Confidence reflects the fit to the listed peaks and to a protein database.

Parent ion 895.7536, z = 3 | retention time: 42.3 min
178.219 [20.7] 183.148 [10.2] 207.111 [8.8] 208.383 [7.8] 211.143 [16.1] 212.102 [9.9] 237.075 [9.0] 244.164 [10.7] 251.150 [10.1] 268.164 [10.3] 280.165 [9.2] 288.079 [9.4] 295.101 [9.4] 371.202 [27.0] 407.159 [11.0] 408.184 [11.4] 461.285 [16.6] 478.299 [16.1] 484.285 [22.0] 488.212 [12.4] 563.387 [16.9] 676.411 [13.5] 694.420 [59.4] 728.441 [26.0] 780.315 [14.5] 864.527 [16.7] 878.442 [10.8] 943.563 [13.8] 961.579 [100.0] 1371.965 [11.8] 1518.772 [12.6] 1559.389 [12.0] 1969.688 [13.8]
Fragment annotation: 183.148 internal-IP-CO | 211.143 internal-IP | 251.150 internal-LH | 268.164 internal-IPG | 288.079 internal-GDD | 371.202 y3 | 407.159 internal-M(ox)TAS | 461.285 internal-PILH | 478.299 internal-PGLPI | 484.285 y4 | 676.411 y6-H2O | 694.420 y6 | 780.315 b7-CH4SO | 864.527 y8 | 943.563 y9-H2O | 961.579 y9
Potential peptides: {"VGDDFYM(ox)TASSFNC(cam)IPGLPILHSK": "tentative, 60%"}
Measured neutral mass: 2684.239 Da

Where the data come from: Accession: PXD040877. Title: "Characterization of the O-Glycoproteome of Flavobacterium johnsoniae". Material from Flavobacterium johnsoniae UW101 was analysed. Enzyme used for proteolysis: trypsin. Instrument: Orbitrap Fusion Lumos.